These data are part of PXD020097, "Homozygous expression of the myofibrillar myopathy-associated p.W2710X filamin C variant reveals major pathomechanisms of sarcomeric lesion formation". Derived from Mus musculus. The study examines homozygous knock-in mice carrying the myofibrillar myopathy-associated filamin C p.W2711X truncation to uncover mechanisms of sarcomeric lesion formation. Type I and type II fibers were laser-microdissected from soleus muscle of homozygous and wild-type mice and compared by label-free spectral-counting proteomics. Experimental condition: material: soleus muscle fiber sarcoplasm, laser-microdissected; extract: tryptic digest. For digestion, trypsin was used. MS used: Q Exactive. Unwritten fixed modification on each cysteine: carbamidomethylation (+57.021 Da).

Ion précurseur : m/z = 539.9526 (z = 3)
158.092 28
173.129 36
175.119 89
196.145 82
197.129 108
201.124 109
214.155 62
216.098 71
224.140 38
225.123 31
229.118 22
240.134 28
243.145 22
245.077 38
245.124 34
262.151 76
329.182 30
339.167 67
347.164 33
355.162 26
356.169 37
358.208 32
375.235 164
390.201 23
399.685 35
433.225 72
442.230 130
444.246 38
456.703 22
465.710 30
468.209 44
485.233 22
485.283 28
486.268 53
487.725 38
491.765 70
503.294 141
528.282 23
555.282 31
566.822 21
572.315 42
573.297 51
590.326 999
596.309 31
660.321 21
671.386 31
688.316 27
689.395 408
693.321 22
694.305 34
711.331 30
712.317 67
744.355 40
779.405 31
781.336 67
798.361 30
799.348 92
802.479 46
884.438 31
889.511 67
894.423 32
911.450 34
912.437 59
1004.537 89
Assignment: QLDEKDSLVSQLSR, confident
Chemical formula: C67H116N20O26
Calculated mass: 1616.8370 Da
Intensity explained: 77%
Backbone bonds with an ion: 10 of 13
Taxon: Mus musculus
Neutral mass: 1616.836 Da
Ion assignments: 158.092 -> y_1-NH3, 173.129 -> internal SL-CO, 175.119 -> y_1, 201.124 -> internal SL, 214.155 -> a_2, 216.098 -> internal SQ, 224.140 -> b_2-H2O, 225.123 -> b_2-NH3, 229.118 -> internal LD, 243.145 -> y_4-H2O++, 245.077 -> internal DE, 245.124 -> y_2-NH3, 262.151 -> y_2, 329.182 -> a_3, 339.167 -> b_3-H2O, 356.169 -> b_6-H2O++, 358.208 -> y_3-NH3, 375.235 -> y_3, 399.685 -> b_7-H2O++, 444.246 -> internal KDSL, 468.209 -> b_4-H2O, 485.283 -> y_4-H2O, 486.268 -> y_4-NH3, 503.294 -> y_4, 566.822 -> y_10++, 572.315 -> y_5-H2O, 573.297 -> y_5-NH3, 590.326 -> y_5, 596.309 -> b_5-H2O, 671.386 -> y_6-H2O, 689.395 -> y_6, 711.331 -> b_6-H2O, 712.317 -> b_6-NH3, 798.361 -> b_7-H2O, 799.348 -> b_7-NH3, 802.479 -> y_7, 889.511 -> y_8, 911.450 -> b_8-H2O, 912.437 -> b_8-NH3, 1004.537 -> y_9